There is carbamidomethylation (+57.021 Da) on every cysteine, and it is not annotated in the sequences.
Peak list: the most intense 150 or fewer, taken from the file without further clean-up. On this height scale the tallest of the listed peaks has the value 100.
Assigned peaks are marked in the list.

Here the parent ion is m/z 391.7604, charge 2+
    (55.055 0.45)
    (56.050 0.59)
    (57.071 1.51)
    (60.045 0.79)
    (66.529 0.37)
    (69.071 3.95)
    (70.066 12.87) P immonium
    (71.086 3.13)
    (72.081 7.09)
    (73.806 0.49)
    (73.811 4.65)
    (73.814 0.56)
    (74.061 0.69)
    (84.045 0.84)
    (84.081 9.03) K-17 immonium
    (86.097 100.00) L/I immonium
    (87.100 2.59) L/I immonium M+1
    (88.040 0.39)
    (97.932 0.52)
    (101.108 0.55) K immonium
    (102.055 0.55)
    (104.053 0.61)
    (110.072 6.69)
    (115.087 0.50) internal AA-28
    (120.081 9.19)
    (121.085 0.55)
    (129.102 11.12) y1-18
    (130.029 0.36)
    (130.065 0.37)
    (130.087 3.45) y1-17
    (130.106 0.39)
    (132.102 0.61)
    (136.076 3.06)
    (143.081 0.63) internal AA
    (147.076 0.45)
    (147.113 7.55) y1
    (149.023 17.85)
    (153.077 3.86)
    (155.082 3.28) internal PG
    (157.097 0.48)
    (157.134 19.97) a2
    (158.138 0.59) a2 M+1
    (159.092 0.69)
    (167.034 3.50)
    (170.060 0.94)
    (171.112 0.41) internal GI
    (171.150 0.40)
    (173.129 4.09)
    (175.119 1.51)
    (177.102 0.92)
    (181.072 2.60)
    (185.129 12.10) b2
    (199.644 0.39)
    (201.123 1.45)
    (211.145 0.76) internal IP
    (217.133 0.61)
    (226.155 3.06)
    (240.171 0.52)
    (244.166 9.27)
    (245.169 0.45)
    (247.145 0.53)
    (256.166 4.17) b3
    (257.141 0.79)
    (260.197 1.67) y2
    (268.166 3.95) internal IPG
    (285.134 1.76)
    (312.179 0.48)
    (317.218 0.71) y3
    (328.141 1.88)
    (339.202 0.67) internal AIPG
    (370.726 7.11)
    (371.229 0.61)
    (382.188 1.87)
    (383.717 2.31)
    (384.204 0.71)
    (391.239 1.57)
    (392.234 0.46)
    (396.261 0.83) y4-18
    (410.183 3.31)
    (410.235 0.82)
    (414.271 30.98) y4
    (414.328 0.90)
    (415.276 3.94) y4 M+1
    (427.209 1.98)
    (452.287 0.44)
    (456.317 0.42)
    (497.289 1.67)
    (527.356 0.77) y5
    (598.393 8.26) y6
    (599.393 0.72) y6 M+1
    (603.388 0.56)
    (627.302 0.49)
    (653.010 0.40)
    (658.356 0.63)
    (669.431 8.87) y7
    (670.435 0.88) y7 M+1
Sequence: IAAIPGIK, probability 0.99
Mods: none
Formula: C37H67N9O9
Calculated mass: 781.5062 Da
Precursor mass error: +0.1 ppm
Intensity explained: 65%
Backbone bonds with an ion: 7 of 7
Taxon: Nematostella vectensis
Order not fixed by the main ion series: none

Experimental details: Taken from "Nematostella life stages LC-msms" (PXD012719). The specimen is from Nematostella vectensis. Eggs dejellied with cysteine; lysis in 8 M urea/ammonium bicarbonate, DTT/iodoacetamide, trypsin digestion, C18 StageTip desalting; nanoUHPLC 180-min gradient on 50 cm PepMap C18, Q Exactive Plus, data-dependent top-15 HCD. The peptides come from proteins digested with trypsin. Ion dissociation was performed by HCD.